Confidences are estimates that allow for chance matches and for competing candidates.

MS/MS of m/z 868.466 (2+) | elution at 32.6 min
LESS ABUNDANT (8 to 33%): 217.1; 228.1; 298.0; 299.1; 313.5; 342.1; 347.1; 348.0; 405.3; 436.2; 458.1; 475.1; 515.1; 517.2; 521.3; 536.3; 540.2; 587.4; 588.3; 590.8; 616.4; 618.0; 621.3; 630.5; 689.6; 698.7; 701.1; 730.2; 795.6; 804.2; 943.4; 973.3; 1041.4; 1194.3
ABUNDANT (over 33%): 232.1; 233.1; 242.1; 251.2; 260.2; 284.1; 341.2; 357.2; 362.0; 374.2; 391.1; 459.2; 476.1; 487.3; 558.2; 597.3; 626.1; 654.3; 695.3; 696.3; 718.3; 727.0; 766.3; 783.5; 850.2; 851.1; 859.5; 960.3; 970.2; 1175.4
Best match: AVIGYGSQGHAHALNLK [99%]
Modified residues: none | Molecular formula: C77H122N24O22 | Calculated monoisotopic mass: 1734.9166 Da | Matched intensity: 41% | Bond coverage: 12 of 16 | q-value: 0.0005 | Protein: Ketol-acid reductoisomerase (NADP(+)) (ilvC, P37253) | Location: 21-37 | Cleavage: one end was not made by the enzyme | Order not fixed by the main ion series: A1-V2, Y5-G6, S7-Q8, G9-H10
Annotation: y14(2+) 727.0 | b4 341.2 | y4 487.3 | y3 374.2 | y5 558.2 | prec-H2O(2+) 859.5 | y6 695.3 | y9 960.3 | y15(2+) 783.5 | y2 260.2 | b3 284.1 | y2-H2O 242.1 | y11 1175.4 | y7 766.3 | b11 1041.4 | y5-H2O 540.2 | b11(2+) 521.3 | b16(2+) 795.6 | y9-NH3 943.4 | y13(2+) 698.7

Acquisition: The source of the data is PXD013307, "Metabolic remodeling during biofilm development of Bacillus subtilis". Sample organism: Bacillus subtilis subsp. subtilis NCIB 3610 = ATCC 6051 = DSM 10. Sample details: strain: NCIB 3610; material: pellicle biofilm cells; time: 32 h. Proteolysis: trypsin. Which fragmentation method? HCD. Low-resolution MS/MS; allow 0.5 m/z on fragment masses.